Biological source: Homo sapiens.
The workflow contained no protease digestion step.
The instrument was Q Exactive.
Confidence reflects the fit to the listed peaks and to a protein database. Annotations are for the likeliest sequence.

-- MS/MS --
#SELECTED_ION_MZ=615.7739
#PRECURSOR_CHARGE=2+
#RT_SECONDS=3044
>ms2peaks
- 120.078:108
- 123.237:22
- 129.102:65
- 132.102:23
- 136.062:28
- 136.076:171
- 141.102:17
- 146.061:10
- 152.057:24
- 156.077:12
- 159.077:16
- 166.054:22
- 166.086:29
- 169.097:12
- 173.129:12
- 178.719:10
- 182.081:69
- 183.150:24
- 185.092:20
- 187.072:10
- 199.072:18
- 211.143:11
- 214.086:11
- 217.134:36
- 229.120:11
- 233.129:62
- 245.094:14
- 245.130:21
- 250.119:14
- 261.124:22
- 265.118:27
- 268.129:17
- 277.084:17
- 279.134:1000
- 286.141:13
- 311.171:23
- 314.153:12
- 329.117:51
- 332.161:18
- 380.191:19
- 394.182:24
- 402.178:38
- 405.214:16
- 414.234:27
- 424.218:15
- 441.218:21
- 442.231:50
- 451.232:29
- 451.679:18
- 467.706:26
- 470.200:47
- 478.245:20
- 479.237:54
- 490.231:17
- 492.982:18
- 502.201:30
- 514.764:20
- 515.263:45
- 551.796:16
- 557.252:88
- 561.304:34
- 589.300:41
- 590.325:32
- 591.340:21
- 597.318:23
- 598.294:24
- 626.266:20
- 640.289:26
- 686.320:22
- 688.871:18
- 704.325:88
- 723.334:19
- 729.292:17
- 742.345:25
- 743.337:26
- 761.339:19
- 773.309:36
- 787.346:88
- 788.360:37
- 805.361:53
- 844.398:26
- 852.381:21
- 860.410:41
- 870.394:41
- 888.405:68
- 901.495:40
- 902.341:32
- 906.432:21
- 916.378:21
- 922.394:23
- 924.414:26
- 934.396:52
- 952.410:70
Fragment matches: 182.081 y1 | 279.134 y2 | 245.130 b2 | 332.161 b3 | 490.231 b5 | 589.300 b6 | 704.325 b7 | 952.410 b9 | 261.124 y2-H2O | 314.153 b3-H2O | 686.320 b7-H2O | 934.396 b9-H2O | 217.134 a2 | 561.304 a6 | 924.414 a9 | 159.077 internal TG | 185.092 internal PS | 245.094 internal M[+15.9949]P | 268.129 internal PST-H2O | 286.141 internal PST | 442.231 internal PSTGV | 136.076 immonium Y
Sequences that fit:
1. FPSTGVDTM[+15.9949]PY [99%]
Modified residues: oxidation on M9 | Calculated mass: 1229.5274 Da | Matched intensity: 47% | Organism: Homo sapiens | Precursor neutral mass: 1229.533 Da | Order not shown by the fragments: F1-P2, T4-G5, T8-M9